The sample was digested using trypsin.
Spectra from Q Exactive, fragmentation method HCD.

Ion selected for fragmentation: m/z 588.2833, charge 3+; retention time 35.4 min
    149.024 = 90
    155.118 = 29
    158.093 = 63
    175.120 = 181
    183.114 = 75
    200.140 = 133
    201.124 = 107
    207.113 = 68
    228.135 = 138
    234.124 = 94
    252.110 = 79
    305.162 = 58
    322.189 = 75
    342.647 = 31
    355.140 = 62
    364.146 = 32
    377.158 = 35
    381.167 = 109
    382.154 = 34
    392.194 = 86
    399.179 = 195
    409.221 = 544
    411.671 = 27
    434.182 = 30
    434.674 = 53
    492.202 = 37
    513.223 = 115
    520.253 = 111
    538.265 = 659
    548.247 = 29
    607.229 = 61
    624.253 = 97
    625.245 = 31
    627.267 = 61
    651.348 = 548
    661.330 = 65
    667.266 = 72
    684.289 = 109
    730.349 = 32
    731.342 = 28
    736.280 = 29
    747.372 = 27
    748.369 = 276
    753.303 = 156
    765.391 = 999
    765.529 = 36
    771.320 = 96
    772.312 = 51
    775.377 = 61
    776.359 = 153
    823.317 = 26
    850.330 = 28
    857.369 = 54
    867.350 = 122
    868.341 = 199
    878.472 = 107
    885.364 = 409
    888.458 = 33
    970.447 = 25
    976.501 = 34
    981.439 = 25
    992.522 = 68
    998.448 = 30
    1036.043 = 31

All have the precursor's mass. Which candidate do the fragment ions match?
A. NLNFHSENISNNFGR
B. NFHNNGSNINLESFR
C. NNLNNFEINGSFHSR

Candidate B: NFHNNGSNINLESFR.

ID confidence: 0.99
Labelled peaks:
mz,ion
158.09,y1-NH3
175.12,y1
200.14,int(NI-CO)
228.14,int(NI)
234.12,a2
252.11,int(HN)
305.16,y2-NH3
322.19,y2
342.65,b6++
377.16,b7-H2O++
381.17,b3-H2O
382.15,b3-NH3
392.19,y3-NH3
399.18,b3
409.22,y3
434.18,b8-H2O++
434.67,b8-NH3++
513.22,b4
520.25,y4-H2O
538.27,y4
627.27,b5
651.35,y5
667.27,b6-NH3
684.29,b6
748.37,y6-NH3
753.30,b7-H2O
765.39,y6
771.32,b7
857.37,a8
867.35,b8-H2O
868.34,b8-NH3
878.47,y7
885.36,b8
970.45,a9
992.52,y8
998.45,b9